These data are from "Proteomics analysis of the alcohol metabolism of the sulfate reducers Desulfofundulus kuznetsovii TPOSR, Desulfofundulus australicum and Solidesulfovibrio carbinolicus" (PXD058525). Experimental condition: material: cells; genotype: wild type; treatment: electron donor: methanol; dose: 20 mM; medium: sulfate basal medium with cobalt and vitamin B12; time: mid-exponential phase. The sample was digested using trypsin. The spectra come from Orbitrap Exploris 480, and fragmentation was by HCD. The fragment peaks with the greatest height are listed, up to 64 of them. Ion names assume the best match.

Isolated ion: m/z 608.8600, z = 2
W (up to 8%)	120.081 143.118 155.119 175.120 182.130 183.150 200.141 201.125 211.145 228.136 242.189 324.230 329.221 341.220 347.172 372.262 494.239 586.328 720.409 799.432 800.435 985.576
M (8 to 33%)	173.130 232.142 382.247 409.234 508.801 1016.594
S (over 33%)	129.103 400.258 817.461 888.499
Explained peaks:
y1	175.12
y2	232.14
y3	347.17
y4	494.24
y6	720.41
y7	817.46
y7++	409.23
y8	888.50
y9	1016.59
y9++	508.80
b2	201.13
b3	329.22
b4	400.26
b9	985.58
y7-NH3	800.44
b4-H2O	382.25
a2	173.13
a4	372.26
PL-CO internal	183.15
KA internal	200.14
PL internal	211.15
LK internal	242.19
PLI internal	324.23
PLIFD internal	586.33
imm F	120.08
Call: SLKAPLIFDGR
Estimated confidence: 99%
Molecular formula: C56H93N15O15; Precursor error: +6.5 ppm; Source protein: UDP-glucose 6-dehydrogenase (C3Y92_12650, A0A4P6I2H5); Residues: 411-421; Measured neutral mass: 1215.705 Da; Order taken from the database: S1-L2